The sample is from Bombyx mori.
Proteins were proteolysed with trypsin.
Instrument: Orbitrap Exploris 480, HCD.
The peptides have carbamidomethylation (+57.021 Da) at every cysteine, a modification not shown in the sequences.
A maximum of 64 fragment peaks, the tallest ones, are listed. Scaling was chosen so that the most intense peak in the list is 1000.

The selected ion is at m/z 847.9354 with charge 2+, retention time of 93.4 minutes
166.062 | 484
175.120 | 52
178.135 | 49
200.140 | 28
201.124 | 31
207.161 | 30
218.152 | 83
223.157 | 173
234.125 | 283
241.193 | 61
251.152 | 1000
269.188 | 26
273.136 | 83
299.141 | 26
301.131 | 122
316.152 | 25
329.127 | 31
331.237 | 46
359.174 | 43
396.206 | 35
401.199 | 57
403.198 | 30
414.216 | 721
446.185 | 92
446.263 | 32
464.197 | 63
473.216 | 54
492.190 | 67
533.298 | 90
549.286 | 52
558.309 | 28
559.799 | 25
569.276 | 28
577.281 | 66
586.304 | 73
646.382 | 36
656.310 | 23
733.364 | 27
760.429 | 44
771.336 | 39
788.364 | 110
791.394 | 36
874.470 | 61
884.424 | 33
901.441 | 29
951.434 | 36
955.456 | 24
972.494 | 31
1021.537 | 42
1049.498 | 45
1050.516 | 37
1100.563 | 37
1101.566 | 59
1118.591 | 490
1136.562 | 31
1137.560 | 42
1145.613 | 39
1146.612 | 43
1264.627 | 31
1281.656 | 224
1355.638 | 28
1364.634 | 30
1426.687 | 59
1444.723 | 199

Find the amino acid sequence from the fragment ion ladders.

Taking the precursor at m/z 847.9354 with its charge of 2+, we get a neutral mass of 1693.856 Da.

y-ion ladder, read starting at the C-terminus, from H2O plus a proton (19.018):
y2 218.152: +199.134 = a gap (could be A + K, in either order)
y3 331.237: +113.085 = L/I
y4 446.263: +115.026 = D
y5 533.298: +87.035 = S
y6 646.382: +113.084 = L/I
y7 760.429: +114.047 = N
y8 874.470: +114.041 = N
y9 1021.537: +147.067 = F
y10 1118.591: +97.054 = P
y11 1281.656: +163.065 = Y
y12 1444.723: +163.067 = Y
From the end of the y ladder to the whole peptide (MH+): 250.14 = a gap (could be H + L/I, in either order)

b series read N-terminus first; origin at a proton (1.007):
b2 251.152: +250.145 = a gap (could be H + L/I, in either order)
b3 414.216: +163.064 = Y
b4 577.281: +163.065 = Y
b 1049.498: +472.217 = a gap, not read here
b 1364.634: +315.136 = a gap (could be E + W, in either order)
Remainder from the last b ion to MH+ minus water: 312.22 = a gap consistent with R + R

Result: (250.145 Da)YYPFNNLSDL(199.134 Da), incomplete where a mass is shown. Mass does not tell L from I, so L stands for either.

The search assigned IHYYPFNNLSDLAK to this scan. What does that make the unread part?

250.145 Da is IH, whose residues add up to 250.143.
199.134 Da is AK, whose residues add up to 199.132.
Calculated mass 1693.846 Da; observed 1693.856 Da.

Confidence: very strong, 99%
Annotated peaks: {"y2-H2O": 200.140, "y2-NH3": 201.124, "y2": 218.152, "a2": 223.157, "b2": 251.152, "int. HY-CO": 273.136, "int. HY": 301.131, "int. LSD": 316.152, "y3": 331.237, "int. PFN": 359.174, "b3-H2O": 396.206, "b3": 414.216, "y4": 446.263, "int. HYY": 464.197, "int. PFNN": 473.216, "y5": 533.298, "a4": 549.286, "y10²⁺": 559.799, "b4": 577.281, "int. PFNNL": 586.304, "y6": 646.382, "y7": 760.429, "y13²⁺": 791.394, "y8": 874.470, "y9": 1021.537, "b8": 1049.498, "y10-NH3": 1101.566, "y10": 1118.591, "y11-NH3": 1264.627, "y11": 1281.656, "b11": 1364.634, "y12": 1444.723}